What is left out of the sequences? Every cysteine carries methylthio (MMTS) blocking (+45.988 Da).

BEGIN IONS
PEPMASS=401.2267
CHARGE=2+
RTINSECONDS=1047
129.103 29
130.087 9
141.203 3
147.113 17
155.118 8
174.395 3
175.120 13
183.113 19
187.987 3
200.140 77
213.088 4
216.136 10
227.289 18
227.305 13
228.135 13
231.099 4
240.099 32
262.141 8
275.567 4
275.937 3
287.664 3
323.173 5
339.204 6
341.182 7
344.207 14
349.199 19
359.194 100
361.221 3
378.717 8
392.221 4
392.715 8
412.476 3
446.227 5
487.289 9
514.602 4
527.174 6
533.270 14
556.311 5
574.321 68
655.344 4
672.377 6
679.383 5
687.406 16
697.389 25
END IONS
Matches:
1. NLSKPDK - 0.99
Share of listed intensity explained: 64%
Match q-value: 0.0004
Observed mass: 800.439 Da
Residues whose order the peaks leave open: none
Peak labels: 129.103 [y1-H2O], 130.087 [y1-NH3], 147.113 [y1], 200.140 [a2], 213.088 [PD internal], 216.136 [SK internal], 228.135 [b2], 262.141 [y2], 287.664 [y5++], 341.182 [y3-H2O], 344.207 [y6++], 359.194 [y3], 392.221 [precursor-H2O++], 392.715 [precursor-NH3++], 487.289 [y4], 556.311 [y5-H2O], 574.321 [y5], 655.344 [b6], 687.406 [y6]

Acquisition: Species sampled: Arabidopsis thaliana. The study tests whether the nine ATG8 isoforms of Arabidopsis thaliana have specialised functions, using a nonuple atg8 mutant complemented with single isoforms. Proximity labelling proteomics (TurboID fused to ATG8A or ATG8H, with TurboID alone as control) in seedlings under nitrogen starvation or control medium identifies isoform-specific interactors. The protease here was trypsin. The instrument was Orbitrap Exploris 480, and the fragmentation method was HCD.